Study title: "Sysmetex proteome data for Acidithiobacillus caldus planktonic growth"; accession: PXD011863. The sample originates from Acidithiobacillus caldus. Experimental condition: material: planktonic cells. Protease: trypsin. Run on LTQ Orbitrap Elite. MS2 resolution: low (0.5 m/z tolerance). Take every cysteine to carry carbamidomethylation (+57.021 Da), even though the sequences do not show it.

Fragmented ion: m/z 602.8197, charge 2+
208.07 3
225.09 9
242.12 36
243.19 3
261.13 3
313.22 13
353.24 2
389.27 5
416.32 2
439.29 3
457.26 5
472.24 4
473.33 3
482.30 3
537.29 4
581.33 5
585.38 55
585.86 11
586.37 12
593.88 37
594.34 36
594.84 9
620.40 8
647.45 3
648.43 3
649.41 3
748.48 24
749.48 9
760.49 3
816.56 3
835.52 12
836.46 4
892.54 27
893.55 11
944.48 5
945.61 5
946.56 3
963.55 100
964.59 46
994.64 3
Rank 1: LQAGSYPVQGGK (confident)
Mods: none; Chemical formula: C53H85N15O17; Precursor mass error: +0.1 ppm; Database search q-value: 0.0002; Taxon: Acidithiobacillus caldus; Residues the ladder does not order: L1-Q2, P7-V8, G10-K12
Identified fragments:
y10: 963.55
y6: 585.38
y10 13C: 964.59
prec-18^2: 593.88
b2: 242.12
y9: 892.54
y7: 748.48
b3: 313.22
y8: 835.52
y9 13C: 893.55
y7 13C: 749.48
b2-17: 225.09
b6: 620.40
y4: 389.27
b9: 944.48
b5: 457.26
y11-18^2: 537.29
y8 13C: 836.46
b8: 816.56
y3: 261.13
b5-18: 439.29
y10^2: 482.30
b4-17: 353.24